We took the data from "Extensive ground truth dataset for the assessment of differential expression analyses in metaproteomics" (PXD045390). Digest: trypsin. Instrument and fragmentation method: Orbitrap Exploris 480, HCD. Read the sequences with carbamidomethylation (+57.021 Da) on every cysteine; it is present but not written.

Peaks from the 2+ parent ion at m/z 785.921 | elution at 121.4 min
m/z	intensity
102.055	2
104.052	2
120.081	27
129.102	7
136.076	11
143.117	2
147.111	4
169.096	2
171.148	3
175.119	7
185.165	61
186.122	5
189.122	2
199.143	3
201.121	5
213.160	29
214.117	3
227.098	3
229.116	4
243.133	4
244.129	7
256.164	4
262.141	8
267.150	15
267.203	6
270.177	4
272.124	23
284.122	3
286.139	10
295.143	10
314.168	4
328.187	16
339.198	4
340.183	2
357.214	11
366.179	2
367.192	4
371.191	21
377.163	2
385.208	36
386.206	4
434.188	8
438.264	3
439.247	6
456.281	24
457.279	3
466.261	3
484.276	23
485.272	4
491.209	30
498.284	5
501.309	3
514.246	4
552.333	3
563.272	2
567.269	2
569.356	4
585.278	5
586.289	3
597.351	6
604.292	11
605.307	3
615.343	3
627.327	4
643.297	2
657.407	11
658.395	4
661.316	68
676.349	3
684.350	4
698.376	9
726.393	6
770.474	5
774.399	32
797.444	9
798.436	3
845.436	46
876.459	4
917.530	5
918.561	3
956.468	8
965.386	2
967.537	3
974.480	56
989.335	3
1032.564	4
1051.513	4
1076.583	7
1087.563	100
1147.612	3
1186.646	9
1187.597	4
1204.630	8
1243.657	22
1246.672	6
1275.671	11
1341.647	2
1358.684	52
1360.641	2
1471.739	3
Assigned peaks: [(147.111, "y1"), (262.141, "y2"), (377.163, "y3"), (434.188, "y4"), (491.209, "y5"), (604.292, "y6"), (661.316, "y7"), (774.399, "y8"), (845.436, "y9"), (974.480, "y10"), (1087.563, "y11"), (1186.646, "y12"), (1243.657, "y13"), (1358.684, "y14"), (1471.739, "y15"), (213.160, "b2"), (328.187, "b3"), (385.208, "b4"), (484.276, "b5"), (597.351, "b6"), (726.393, "b7"), (797.444, "b8"), (967.537, "b10"), (129.102, "y1-H2O"), (244.129, "y2-H2O"), (586.289, "y6-H2O"), (643.297, "y7-H2O"), (956.468, "y10-H2O"), (1341.647, "y14-NH3"), (367.192, "b4-H2O"), (466.261, "b5-H2O"), (185.165, "a2"), (357.214, "a4"), (456.281, "a5"), (229.116, "int(LD)"), (243.133, "int(LE)"), (272.124, "int(DGV)"), (286.139, "int(LDG)"), (371.191, "int(EAIG)"), (102.055, "immonium E")]
Candidates:
- VLDGVLEAIGLGGDDK, 99%
Elemental formula: C68H115N17O25
Theoretical neutral mass: 1569.8250 Da
Intensity explained: 72%
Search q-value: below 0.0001
Neutral mass: 1569.827 Da